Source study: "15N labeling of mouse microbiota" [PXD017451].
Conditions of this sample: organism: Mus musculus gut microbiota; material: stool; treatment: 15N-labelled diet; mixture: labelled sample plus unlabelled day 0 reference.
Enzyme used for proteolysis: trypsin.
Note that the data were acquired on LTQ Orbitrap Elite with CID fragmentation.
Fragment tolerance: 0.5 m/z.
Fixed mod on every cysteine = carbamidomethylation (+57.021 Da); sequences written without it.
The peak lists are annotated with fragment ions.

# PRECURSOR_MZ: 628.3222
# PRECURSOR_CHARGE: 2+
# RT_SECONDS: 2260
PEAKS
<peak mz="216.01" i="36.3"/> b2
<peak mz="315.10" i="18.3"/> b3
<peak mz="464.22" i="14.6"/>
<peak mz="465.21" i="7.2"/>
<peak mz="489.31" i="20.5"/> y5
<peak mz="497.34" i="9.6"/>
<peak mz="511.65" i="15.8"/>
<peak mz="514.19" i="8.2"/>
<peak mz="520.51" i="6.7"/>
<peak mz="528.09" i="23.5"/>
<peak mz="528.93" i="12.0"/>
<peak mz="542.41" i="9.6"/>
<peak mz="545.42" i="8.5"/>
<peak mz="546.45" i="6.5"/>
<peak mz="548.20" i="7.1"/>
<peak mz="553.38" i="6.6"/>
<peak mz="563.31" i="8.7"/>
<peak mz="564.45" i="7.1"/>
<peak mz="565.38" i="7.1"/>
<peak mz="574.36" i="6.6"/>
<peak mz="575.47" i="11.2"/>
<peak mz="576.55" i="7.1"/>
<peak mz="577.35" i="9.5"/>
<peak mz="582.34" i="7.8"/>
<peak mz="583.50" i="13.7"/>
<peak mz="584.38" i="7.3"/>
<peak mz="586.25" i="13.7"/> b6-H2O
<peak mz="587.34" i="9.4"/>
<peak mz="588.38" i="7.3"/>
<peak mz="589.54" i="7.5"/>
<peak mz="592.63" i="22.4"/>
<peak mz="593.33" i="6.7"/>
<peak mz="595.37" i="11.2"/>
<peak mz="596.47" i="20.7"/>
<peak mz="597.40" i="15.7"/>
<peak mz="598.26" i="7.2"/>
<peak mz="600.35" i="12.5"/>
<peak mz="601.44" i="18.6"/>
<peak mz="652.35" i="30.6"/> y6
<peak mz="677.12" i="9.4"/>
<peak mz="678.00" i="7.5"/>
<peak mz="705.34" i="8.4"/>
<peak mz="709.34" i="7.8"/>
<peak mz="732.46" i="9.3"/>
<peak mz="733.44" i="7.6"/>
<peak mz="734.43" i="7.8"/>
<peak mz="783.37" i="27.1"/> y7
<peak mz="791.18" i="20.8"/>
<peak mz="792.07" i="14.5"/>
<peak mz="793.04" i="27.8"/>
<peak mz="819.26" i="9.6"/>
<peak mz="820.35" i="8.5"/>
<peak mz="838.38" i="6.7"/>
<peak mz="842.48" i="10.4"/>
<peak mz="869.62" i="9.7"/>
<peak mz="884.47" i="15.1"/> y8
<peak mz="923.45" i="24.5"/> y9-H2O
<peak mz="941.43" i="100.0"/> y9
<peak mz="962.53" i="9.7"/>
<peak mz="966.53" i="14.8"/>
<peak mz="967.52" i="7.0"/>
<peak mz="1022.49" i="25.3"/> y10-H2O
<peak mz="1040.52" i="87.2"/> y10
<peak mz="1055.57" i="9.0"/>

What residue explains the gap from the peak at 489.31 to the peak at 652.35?
The step is 163.04; tyrosine (Y) has residue mass 163.06 and matches it.

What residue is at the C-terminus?
K, lysine.

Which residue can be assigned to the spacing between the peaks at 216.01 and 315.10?
The separation is 99.09, consistent with valine (V) at residue mass 99.07.

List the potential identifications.
SQVGTMYGTLAK
Estimated confidence: 0.90
Not ruled out: n/a